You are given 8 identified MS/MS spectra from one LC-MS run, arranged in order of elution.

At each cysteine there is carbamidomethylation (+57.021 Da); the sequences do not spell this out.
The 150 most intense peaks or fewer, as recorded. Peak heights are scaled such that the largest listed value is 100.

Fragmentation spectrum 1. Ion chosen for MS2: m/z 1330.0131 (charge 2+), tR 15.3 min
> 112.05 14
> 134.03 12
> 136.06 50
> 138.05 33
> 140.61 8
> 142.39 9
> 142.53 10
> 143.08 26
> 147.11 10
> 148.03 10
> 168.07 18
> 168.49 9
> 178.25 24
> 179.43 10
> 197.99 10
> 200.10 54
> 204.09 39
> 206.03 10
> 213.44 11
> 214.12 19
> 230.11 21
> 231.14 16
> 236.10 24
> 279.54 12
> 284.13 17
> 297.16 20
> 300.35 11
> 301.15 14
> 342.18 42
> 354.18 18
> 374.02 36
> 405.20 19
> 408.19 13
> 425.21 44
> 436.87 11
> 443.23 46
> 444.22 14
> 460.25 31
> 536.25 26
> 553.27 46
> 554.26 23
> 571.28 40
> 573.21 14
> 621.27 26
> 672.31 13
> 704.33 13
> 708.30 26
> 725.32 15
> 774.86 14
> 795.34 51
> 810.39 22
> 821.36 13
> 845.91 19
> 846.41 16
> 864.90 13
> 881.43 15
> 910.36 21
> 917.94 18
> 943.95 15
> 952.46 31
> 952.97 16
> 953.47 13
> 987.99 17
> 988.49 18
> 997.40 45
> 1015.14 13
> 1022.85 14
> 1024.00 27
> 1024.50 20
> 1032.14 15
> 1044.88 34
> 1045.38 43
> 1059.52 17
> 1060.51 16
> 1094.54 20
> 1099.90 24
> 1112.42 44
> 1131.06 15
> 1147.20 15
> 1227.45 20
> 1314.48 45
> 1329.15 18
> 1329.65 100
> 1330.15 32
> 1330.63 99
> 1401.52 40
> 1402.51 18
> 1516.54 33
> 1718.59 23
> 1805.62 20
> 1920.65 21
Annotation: 200.10: int(AQ), 795.34: y7, 553.27: b6-H2O, 443.23: b5, 997.40: y9, 1314.48: y12, 1112.42: y10, 425.21: b5-H2O, 1045.38: y20 2+ isotope, 342.18: b4, 571.28: b6, 1401.52: y13, 1044.88: y20 2+, 1516.54: y14, 708.30: y6, 143.08: b2, 621.27: y5, 1099.90: y21-H2O 2+, 1718.59: y16, 554.26: b6-NH3, 230.11: int(QT), 1920.65: y18, 910.36: y8, 1805.62: y17, 297.16: int(QPA), 1227.45: y11, 214.12: b3, 405.20: y3, 1402.51: y13 isotope, 284.13: int(PAD), 301.15: int(AQT), 573.21: int(PADSSD), 147.11: y1
First choice: AAAQTQPADSSDDSSDDSDSSSEEEK, 99%
Matched intensity: 45%
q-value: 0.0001
Protein's organism: Mus musculus

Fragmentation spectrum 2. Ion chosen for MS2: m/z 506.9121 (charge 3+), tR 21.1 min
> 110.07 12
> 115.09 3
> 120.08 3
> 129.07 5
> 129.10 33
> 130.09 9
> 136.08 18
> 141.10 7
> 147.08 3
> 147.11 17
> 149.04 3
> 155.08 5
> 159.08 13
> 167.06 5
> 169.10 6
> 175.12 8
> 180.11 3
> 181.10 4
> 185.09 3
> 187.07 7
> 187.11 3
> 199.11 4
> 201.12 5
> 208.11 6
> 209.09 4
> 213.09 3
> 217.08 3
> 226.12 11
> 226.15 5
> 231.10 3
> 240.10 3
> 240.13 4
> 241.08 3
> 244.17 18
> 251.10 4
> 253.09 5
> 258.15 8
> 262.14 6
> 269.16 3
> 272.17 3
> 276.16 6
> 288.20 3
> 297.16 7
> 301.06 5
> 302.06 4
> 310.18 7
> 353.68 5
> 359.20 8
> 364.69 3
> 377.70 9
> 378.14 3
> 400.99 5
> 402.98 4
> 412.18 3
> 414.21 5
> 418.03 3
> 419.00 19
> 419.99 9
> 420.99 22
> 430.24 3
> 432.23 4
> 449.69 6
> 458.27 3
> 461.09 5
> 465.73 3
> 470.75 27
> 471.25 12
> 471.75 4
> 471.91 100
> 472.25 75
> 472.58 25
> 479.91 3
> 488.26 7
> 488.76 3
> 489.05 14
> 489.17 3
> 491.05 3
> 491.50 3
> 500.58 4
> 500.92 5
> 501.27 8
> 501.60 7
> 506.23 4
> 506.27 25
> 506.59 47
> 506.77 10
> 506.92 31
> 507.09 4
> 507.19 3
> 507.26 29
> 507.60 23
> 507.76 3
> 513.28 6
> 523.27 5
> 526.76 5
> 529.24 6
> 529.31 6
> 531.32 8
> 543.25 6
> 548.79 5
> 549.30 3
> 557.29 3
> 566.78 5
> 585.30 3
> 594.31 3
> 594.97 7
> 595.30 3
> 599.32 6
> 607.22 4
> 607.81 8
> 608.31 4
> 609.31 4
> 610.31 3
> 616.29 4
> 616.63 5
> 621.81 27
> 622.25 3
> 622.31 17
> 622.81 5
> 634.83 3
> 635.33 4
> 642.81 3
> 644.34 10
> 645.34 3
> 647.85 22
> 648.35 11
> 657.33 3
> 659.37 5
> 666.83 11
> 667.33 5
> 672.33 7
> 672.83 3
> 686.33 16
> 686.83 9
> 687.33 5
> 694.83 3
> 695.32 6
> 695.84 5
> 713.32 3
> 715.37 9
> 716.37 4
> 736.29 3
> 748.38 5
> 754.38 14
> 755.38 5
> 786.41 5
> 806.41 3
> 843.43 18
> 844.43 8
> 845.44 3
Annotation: 129.10: y1-H2O, 244.17: y2, 147.11: y1, 159.08: a2, 666.83: y12 2+, 130.09: y1-NH3, 531.32: y5, 187.07: b2, 529.24: b5, 695.32: b7-H2O, 667.33: y12 2+ isotope, 659.37: y6, 226.15: y2-H2O, 414.21: b4, 635.33: y12-CH4SO 2+ isotope, 240.10: b3-H2O, 806.41: y7, 634.83: y12-CH4SO 2+, 713.32: b7
First choice: DAARDPSM[Oxidation]QSSLPK, 90%
Matched intensity: 13%
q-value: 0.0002
Protein's organism: Mus musculus

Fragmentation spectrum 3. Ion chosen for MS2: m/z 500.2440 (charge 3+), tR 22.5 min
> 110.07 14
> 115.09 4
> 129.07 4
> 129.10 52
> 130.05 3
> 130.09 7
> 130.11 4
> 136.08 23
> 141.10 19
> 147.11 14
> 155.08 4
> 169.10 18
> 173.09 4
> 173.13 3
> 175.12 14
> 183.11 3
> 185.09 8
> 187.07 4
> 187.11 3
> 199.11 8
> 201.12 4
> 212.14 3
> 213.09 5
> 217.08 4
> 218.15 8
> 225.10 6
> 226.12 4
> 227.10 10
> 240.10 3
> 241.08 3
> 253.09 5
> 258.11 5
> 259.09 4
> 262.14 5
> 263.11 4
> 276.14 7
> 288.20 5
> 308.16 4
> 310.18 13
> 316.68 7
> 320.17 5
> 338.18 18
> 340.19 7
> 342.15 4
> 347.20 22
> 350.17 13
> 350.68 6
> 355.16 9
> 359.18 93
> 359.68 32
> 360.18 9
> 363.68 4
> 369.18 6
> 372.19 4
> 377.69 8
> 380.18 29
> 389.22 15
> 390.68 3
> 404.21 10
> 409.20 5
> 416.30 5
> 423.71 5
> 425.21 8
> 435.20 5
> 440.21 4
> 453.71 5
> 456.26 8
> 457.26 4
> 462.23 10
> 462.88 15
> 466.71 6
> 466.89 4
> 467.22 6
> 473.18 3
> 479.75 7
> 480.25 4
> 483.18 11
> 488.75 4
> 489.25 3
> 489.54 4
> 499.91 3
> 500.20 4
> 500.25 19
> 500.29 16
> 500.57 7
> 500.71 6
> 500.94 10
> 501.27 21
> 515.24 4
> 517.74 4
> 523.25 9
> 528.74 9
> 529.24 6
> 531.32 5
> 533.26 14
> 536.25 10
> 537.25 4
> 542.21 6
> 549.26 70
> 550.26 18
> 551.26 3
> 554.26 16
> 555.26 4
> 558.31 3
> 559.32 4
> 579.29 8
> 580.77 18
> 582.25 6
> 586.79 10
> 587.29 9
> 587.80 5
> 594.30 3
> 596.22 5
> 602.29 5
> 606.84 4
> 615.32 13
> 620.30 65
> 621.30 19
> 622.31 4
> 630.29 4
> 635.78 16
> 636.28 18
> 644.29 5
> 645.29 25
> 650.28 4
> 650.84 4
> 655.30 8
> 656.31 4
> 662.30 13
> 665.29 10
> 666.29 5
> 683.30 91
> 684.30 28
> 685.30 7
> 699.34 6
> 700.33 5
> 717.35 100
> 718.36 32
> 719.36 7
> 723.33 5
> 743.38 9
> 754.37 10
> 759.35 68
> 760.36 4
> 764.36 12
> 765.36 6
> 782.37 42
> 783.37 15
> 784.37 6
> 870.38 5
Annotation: 717.35: y7, 359.18: y7 2+, 683.30: b6, 549.26: y5, 620.30: y6, 782.37: b7, 359.68: y7 2+ isotope, 718.36: y7 isotope, 684.30: b6 isotope, 347.20: y3, 621.30: y6 isotope, 141.10: int(PA-CO), 550.26: y5 isotope, 169.10: int(PA), 338.18: b3, 554.26: b5, 783.37: b7 isotope, 110.07: immonium H, 175.12: y1, 350.17: y7-H2O 2+, 764.36: b7-H2O, 483.18: int(HSEE), 462.23: y4, 536.25: b5-H2O, 665.29: b6-H2O, 754.37: a7, 360.18: y7 2+ 2nd isotope, 655.30: a6, 425.21: b4, 719.36: y7 2nd isotope, 685.30: b6 2nd isotope, 350.68: y7-H2O 2+ isotope, 467.22: int(LHSE), 784.37: b7 2nd isotope, 765.36: b7-H2O isotope, 225.10: int(HS), 699.34: y7-H2O, 602.29: y6-H2O, 700.33: y7-NH3, 320.17: b3-H2O, 666.29: b6-H2O isotope, 155.08: int(TA-H2O), 342.15: b6 2+, 217.08: int(SE), 440.21: b8 2+, 201.12: b2, 173.09: int(TA), 555.26: b5 isotope, 622.31: y6 2nd isotope, 656.31: a6 isotope, 537.25: b5-H2O isotope, 259.09: int(EE), 173.13: a2, 241.08: int(EE-H2O), 551.26: y5 2nd isotope, 183.11: b2-H2O
First choice: SLHSEEVPASDTAR, 99%
Matched intensity: 54%
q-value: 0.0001
Protein's organism: Mus musculus

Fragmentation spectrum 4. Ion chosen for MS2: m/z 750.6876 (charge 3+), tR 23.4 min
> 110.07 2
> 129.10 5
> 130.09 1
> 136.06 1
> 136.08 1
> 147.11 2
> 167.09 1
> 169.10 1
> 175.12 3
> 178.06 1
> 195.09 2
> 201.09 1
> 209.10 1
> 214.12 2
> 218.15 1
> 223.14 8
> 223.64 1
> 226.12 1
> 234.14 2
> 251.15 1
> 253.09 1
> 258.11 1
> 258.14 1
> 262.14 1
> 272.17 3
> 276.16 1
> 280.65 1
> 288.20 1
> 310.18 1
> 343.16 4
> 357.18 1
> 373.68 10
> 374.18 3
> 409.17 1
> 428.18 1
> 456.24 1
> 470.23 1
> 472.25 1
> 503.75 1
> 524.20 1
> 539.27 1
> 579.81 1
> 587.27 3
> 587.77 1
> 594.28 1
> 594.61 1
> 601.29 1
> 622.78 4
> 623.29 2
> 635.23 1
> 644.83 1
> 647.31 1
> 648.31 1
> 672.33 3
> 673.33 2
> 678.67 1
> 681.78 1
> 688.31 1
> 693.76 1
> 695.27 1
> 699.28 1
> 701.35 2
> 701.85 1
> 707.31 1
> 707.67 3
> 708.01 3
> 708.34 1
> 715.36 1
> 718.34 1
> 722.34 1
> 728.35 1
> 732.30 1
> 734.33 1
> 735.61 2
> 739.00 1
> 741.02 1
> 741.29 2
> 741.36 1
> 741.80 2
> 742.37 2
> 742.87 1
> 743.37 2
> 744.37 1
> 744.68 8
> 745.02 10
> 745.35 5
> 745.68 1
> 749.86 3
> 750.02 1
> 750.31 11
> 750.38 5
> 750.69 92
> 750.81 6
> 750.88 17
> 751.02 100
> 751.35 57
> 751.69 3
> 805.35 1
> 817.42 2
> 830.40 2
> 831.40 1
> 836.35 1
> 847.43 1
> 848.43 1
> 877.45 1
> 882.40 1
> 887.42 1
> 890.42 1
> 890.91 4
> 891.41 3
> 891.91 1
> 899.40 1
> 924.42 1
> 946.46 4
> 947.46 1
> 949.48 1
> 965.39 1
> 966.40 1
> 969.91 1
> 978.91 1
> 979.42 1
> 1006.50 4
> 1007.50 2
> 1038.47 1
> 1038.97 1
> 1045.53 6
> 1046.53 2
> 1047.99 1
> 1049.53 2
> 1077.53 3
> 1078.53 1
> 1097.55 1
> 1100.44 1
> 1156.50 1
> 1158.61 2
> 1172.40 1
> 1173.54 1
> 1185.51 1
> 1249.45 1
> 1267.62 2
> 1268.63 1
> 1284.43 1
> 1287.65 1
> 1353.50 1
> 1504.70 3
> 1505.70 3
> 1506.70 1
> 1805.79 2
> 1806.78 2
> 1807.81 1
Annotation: 751.02: precursor 3+ isotope, 750.69: precursor 3+, 751.35: precursor 3+ 2nd isotope, 373.68: y7 2+, 745.02: precursor-H2O 3+ isotope, 744.68: precursor-H2O 3+, 223.14: y4 2+, 745.35: precursor-H2O 3+ 2nd isotope, 890.91: y19 2+, 622.78: y13 2+, 1006.50: b10, 374.18: y7 2+ isotope, 1504.70: b16, 891.41: y19 2+ isotope, 1077.53: b11, 751.69: precursor 3+ 3rd isotope, 175.12: y1, 587.27: y12 2+, 707.67: y22 3+, 1505.70: b16 isotope, 1805.79: b19, 1806.78: b19 isotope, 623.29: y13 2+ isotope, 1007.50: b10 isotope, 587.77: y12 2+ isotope, 470.23: b4, 745.68: precursor-H2O 3+ 3rd isotope, 1156.50: y12-NH3, 226.12: int(PAG), 1078.53: b11 isotope, 539.27: b11 2+, 223.64: y4 2+ isotope, 1038.47: b22 2+, 280.65: y5 2+, 891.91: y19 2+ 2nd isotope, 1506.70: b16 2nd isotope, 1038.97: b22 2+ isotope, 882.40: y19-NH3 2+, 877.45: b9, 428.18: int(PAGSD), 503.75: b10 2+, 678.67: y21 3+, 728.35: y7-H2O
First choice: ESPRPPAAAEAPAGSDGEDGGRR, 90%
Matched intensity: 67%
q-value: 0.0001
Protein's organism: Mus musculus
Looks chimeric with: VNEIVETNRPDSK, charge 2, m/z 750.89; its peaks: 147.11: y1, 214.12: b2, 234.14: y2, 343.16: b3, 456.24: b4, 817.42: y7, 946.46: y8, 1045.53: y9, 1158.61: y10, 1267.62: b11, 1287.65: y11

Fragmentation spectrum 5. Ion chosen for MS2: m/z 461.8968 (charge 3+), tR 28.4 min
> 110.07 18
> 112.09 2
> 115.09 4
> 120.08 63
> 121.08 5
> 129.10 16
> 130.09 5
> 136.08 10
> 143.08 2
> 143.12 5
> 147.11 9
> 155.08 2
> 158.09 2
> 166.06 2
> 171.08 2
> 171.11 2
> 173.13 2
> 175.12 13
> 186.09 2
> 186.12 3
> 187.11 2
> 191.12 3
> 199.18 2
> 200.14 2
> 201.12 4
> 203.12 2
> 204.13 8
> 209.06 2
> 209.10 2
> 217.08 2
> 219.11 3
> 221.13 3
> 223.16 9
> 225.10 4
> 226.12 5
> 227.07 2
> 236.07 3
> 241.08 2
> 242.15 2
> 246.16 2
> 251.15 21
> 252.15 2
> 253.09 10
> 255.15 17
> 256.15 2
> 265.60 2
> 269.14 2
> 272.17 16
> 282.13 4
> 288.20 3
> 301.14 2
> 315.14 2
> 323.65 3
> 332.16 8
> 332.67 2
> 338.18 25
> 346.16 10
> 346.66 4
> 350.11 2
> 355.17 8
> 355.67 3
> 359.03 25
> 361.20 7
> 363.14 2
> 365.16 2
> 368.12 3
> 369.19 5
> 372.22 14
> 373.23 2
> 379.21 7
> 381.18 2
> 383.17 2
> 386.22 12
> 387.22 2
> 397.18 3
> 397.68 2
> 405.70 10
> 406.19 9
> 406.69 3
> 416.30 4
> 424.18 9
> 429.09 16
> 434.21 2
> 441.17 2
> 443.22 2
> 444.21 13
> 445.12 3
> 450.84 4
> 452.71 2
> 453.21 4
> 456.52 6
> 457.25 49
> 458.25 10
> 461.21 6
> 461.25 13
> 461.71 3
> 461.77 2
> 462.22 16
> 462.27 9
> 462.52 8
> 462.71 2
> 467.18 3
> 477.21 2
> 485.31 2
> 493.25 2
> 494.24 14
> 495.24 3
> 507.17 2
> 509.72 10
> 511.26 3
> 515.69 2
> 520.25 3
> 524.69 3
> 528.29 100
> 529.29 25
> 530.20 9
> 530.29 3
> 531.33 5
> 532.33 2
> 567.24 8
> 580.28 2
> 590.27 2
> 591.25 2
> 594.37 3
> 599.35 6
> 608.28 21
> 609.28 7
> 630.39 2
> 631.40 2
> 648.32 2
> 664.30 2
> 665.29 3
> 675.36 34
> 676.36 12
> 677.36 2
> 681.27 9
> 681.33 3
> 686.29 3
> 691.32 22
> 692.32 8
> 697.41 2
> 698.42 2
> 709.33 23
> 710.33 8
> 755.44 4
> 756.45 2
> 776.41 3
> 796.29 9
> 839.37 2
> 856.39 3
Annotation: 528.29: y5, 120.08: immonium F, 457.25: y4, 675.36: y6, 529.29: y5 isotope, 338.18: y6 2+, 709.33: b6, 691.32: b6-H2O, 251.15: b2, 608.28: b5, 110.07: immonium H, 255.15: y2-NH3, 272.17: y2, 494.24: b4, 175.12: y1, 386.22: y3, 676.36: y6 isotope, 458.25: y4 isotope, 346.16: b6-H2O 2+, 223.16: a2, 692.32: b6-H2O isotope, 710.33: b6 isotope, 355.17: b6 2+, 361.20: b3-H2O, 379.21: b3, 609.28: b5 isotope, 369.19: y3-NH3, 121.08: immonium F isotope, 115.09: int(AA-CO), 346.66: b6-H2O 2+ isotope, 511.26: y5-NH3, 530.29: y5 2nd isotope, 495.24: b4 isotope, 776.41: y7, 681.33: a6, 191.12: int(FA-CO), 355.67: b6 2+ isotope, 219.11: int(FA), 856.39: b7, 590.27: b5-H2O, 158.09: y1-NH3, 677.36: y6 2nd isotope, 112.09: immonium R-NH3, 580.28: a5, 143.08: int(AA), 387.22: y3 isotope, 256.15: y2-NH3 isotope, 252.15: b2 isotope, 186.09: int(AN), 839.37: b7-NH3, 591.25: b5-NH3, 242.15: int(LQ), 477.21: b4-NH3
First choice: HLQDNTFAANPR, 99%
Matched intensity: 58%
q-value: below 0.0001
Protein's organism: Mus musculus

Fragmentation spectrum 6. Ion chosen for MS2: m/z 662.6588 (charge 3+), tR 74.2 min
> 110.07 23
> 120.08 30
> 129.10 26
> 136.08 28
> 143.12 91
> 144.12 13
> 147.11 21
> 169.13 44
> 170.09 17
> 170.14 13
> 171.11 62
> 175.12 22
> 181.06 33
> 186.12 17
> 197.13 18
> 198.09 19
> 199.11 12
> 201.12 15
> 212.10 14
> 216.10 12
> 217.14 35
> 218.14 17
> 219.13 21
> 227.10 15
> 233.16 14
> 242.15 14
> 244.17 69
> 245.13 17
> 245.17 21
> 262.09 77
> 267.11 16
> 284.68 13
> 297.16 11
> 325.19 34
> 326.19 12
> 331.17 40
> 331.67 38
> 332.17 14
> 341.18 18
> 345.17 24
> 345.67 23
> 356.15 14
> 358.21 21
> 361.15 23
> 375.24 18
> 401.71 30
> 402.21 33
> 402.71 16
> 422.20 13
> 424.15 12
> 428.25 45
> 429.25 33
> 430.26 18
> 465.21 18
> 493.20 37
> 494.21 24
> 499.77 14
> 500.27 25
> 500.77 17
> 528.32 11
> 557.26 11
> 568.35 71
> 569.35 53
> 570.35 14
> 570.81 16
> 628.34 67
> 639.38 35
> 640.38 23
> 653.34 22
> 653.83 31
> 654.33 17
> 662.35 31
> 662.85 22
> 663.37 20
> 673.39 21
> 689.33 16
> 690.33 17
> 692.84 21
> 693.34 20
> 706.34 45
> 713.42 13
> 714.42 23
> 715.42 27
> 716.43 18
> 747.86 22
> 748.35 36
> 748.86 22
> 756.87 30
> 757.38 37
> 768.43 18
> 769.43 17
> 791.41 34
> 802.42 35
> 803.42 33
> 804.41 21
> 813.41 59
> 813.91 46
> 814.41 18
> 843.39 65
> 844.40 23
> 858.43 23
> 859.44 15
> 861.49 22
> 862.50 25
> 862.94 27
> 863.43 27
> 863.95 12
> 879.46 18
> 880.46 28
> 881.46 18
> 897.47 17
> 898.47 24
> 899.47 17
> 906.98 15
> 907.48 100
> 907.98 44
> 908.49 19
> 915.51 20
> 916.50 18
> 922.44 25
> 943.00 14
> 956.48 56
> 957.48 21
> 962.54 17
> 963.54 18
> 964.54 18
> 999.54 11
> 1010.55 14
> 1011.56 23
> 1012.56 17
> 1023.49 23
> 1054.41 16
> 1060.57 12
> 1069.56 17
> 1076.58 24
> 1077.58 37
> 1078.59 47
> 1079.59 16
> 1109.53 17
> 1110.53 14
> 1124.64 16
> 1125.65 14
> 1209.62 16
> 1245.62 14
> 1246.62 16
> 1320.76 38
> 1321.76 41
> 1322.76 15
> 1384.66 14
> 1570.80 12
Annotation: 262.09: b2, 843.39: y7, 813.41: y14 2+, 956.48: y8, 813.91: y14 2+ isotope, 706.34: y6, 748.35: y13-NH3 2+, 756.87: y13 2+, 862.94: y15 2+, 361.15: b3, 110.07: immonium H, 844.40: y7 isotope, 748.86: y13-NH3 2+ isotope, 747.86: y13-H2O 2+, 175.12: y1, 692.84: y12 2+, 957.48: y8 isotope, 358.21: y3-NH3, 693.34: y12 2+ isotope, 198.09: b2-CH4SO, 375.24: y3, 814.41: y14 2+ 2nd isotope, 1069.56: y9, 570.81: y10 2+, 1384.66: y12, 422.20: y7 2+, 297.16: b3-CH4SO
First choice: NM[Oxidation]VLQEDAILHSEDSLR, 99%
Matched intensity: 21%
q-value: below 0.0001
Protein's organism: Mus musculus

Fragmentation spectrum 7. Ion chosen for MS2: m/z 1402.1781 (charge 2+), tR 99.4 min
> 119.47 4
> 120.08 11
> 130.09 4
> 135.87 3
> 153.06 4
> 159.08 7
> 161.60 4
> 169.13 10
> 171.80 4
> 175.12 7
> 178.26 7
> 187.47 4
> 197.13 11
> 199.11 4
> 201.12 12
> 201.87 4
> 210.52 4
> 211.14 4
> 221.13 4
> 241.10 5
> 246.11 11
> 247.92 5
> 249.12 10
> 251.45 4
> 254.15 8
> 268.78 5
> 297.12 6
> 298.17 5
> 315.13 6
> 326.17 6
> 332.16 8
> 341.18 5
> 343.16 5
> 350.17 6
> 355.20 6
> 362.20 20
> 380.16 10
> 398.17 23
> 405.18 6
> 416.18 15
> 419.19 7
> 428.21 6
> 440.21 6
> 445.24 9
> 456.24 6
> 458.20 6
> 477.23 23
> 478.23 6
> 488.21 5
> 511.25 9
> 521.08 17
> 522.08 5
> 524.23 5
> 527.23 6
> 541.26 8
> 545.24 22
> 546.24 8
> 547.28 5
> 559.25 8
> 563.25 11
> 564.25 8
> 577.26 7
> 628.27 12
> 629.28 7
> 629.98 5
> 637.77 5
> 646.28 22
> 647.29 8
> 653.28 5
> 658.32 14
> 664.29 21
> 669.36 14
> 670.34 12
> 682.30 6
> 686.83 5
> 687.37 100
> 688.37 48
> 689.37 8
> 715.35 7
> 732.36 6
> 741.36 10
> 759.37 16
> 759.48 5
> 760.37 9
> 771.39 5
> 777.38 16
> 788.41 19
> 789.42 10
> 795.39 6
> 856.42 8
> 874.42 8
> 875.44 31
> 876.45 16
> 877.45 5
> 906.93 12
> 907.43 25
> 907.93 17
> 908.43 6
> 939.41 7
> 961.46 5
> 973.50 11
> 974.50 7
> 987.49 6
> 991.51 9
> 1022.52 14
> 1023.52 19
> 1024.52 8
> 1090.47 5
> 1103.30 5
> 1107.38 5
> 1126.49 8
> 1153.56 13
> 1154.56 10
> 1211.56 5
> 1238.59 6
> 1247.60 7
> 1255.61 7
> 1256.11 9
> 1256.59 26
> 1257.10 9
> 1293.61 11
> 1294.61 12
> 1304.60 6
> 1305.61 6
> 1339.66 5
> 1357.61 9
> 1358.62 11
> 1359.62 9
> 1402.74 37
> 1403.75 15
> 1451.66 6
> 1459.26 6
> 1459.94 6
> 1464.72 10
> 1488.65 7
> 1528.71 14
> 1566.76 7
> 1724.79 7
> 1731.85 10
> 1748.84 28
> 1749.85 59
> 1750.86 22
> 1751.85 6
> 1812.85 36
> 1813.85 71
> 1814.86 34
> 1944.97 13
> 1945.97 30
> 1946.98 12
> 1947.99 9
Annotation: 687.37: y6, 1813.85: y17 isotope, 688.37: y6 isotope, 1812.85: y17, 1814.86: y17 2nd isotope, 875.44: y8, 1945.97: y19-CH4SO isotope, 1748.84: y17-CH4SO, 907.43: y17 2+ isotope, 477.23: y4, 362.20: y3, 788.41: y7, 907.93: y17 2+ 2nd isotope, 777.38: b8-H2O, 876.45: y8 isotope, 669.36: y6-H2O, 1022.52: y9, 1944.97: y19-CH4SO, 1153.56: y10, 906.93: y17 2+, 670.34: y6-NH3, 201.12: b2, 1946.98: y19-CH4SO 2nd isotope, 1293.61: y25-NH3 2+, 120.08: immonium F, 246.11: int(SAS), 1358.62: y12 isotope, 973.50: b10-H2O, 789.42: y7 isotope, 1947.99: y19-CH4SO 3rd isotope, 1357.61: y12, 1359.62: y12 2nd isotope, 991.51: b10, 445.24: int(FTPV), 254.15: b3-H2O, 874.42: b9-H2O, 332.16: int(TFT-H2O), 541.26: int(PIDNT), 689.37: y6 2nd isotope, 974.50: b10-H2O isotope, 478.23: y4 isotope, 456.24: int(PSTGL), 908.43: y17 2+ 3rd isotope, 795.39: b8, 428.21: b5-H2O, 326.17: int(PID), 350.17: int(TFT), 440.21: int(PIDN), 547.28: b6, 771.39: y7-NH3, 877.45: y8 2nd isotope, 343.16: int(IDN), 341.18: b4-H2O, 298.17: int(TPV), 130.09: y1-NH3
First choice: ISASSTFTPVPSTGLGM[Oxidation]MFSTPIDNTK, 85%; ISASSTFTPVPSTGLGMM[Oxidation]FSTPIDNTK, 5%
Matched intensity: 50%
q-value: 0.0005
Protein's organism: Mus musculus

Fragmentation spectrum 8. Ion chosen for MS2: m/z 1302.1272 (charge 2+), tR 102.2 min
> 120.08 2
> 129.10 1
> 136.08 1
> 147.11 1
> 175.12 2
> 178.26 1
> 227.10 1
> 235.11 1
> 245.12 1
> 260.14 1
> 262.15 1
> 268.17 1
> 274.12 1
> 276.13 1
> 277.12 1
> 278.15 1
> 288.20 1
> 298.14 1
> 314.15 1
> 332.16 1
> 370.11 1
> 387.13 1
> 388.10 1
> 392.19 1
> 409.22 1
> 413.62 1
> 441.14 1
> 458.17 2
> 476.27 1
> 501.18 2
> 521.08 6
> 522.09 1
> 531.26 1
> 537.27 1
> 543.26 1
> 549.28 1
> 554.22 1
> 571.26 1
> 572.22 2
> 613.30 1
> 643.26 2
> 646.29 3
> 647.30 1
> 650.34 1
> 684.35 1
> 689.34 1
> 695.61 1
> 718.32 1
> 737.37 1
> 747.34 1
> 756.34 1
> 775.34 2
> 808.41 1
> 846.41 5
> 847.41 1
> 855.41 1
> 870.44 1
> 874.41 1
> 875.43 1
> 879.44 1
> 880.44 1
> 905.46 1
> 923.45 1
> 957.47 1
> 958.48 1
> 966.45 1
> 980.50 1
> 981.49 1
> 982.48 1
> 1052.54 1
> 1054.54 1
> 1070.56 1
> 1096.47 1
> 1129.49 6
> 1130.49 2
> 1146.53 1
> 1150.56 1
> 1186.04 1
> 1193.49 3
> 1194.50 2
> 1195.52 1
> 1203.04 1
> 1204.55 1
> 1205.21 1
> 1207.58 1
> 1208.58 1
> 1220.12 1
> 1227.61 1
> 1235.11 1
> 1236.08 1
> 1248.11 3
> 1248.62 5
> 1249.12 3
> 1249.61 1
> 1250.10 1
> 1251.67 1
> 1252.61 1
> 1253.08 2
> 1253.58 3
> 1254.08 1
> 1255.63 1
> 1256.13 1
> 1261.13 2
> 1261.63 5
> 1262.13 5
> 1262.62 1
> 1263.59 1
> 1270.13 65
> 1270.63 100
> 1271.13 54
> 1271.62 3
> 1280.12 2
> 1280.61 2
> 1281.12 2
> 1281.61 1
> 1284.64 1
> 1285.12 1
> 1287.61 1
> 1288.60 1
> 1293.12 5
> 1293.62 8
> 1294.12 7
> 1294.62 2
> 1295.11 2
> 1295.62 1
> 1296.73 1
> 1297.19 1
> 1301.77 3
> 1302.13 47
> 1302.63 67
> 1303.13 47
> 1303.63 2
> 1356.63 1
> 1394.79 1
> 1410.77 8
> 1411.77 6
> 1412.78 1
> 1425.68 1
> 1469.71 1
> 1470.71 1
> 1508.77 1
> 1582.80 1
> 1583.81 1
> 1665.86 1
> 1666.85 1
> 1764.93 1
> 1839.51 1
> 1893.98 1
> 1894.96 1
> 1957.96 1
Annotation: 1270.63: precursor-CH4SO 2+ isotope, 1302.63: precursor 2+ isotope, 1270.13: precursor-CH4SO 2+, 1271.13: precursor-CH4SO 2+ 2nd isotope, 1303.13: precursor 2+ 2nd isotope, 1302.13: precursor 2+, 1293.62: precursor-H2O 2+ isotope, 1410.77: y12, 1294.12: precursor-H2O 2+ 2nd isotope, 1129.49: b10-CH4SO, 1411.77: y12 isotope, 1293.12: precursor-H2O 2+, 846.41: a7, 1193.49: b10, 646.29: b5, 1294.62: precursor-H2O 2+ 3rd isotope, 1303.63: precursor 2+ 3rd isotope, 1130.49: b10-CH4SO isotope, 175.12: y1, 120.08: immonium F, 775.34: b6, 847.41: a7 isotope, 1412.78: y12 2nd isotope, 957.47: y8, 1582.80: y14, 1583.81: y14 isotope, 874.41: b7, 747.34: a6, 870.44: y7, 531.26: b4, 1070.56: y9, 958.48: y8 isotope, 684.35: y5, 537.27: y4, 1665.86: y15-CH4SO, 647.30: b5 isotope, 1764.93: y16-CH4SO, 1893.98: y17-CH4SO, 1957.96: y17, 1470.71: b13-CH4SO isotope, 262.15: y2, 1508.77: y13-NH3, 1469.71: b13-CH4SO, 1296.73: y11, 260.14: a2, 409.22: y3, 392.19: y3-NH3, 1052.54: y9-H2O, 245.12: y2-NH3
First choice: TWSRDEVM[Oxidation]GDNLLLSSVFQFSR, 99%
Matched intensity: 81%
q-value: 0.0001
Protein's organism: Mus musculus

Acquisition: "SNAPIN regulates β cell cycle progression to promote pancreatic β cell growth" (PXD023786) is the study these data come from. Origin (species): Mus musculus. Recorded for this sample: strain: Min6; material: pancreatic beta cell line cells; treatment: anti-Flag pull-down; extract: Flag immunoprecipitation eluate. Digested with trypsin. For these measurements the instrument was Orbitrap Fusion Lumos and fragmentation was done by HCD.